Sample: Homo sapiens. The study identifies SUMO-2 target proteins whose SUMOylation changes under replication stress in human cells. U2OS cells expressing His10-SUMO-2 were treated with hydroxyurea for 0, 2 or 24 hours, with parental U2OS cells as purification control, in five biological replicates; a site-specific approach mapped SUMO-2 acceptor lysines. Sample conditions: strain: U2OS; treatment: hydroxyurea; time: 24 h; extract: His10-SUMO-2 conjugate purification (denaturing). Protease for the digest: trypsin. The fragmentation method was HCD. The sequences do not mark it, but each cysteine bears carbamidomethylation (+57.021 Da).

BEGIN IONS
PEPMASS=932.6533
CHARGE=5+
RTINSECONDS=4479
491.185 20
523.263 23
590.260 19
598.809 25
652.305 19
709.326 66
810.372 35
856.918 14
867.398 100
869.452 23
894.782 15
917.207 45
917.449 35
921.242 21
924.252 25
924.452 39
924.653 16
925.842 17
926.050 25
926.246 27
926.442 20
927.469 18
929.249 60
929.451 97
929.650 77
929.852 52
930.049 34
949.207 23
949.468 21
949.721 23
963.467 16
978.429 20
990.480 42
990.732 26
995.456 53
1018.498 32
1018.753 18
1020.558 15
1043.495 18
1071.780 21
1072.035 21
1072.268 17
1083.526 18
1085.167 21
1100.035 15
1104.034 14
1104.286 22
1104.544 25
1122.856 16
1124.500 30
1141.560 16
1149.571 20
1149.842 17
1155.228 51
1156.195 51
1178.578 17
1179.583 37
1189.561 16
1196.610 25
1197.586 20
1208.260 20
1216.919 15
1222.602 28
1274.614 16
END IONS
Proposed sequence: [Carbamyl]-GFENVIHDKLPLQESEEEEREERSGLQLSLEQGTGENSFR (confidence 90%)
Calculated mass: 4658.2121 Da | Precursor error: +3.9 ppm | Explained intensity: 48% | Backbone bonds with an ion: 14 of 39 | Protein match: Nuclear autoantigen Sp-100 (SP100, P23497) | Residues: 143-182 | Measured neutral mass: 4658.230 Da | Residues the ladder does not order: G1-N4, I6-K9, Q13-S29, N37-R40
Peak identities: b4+ = 491.185, y4+ = 523.263, b5+ = 590.260, b10++ = 598.809, y5+ = 652.305, y6+ = 709.326, y7+ = 810.372, y8+ = 867.398, prec-NH3^5 = 929.249, prec-NH3^5 isotope = 929.451, prec-NH3^5 2nd isotope = 929.650, prec-NH3^5 3rd isotope = 929.852, y9-NH3+ = 978.429, y9+ = 995.456, b9+ = 1083.526, y28+++ = 1085.167, y29+++ = 1122.856, y10+ = 1124.500, b29+++ = 1141.560, y30+++ = 1155.228, b10-NH3+ = 1179.583, b10+ = 1196.610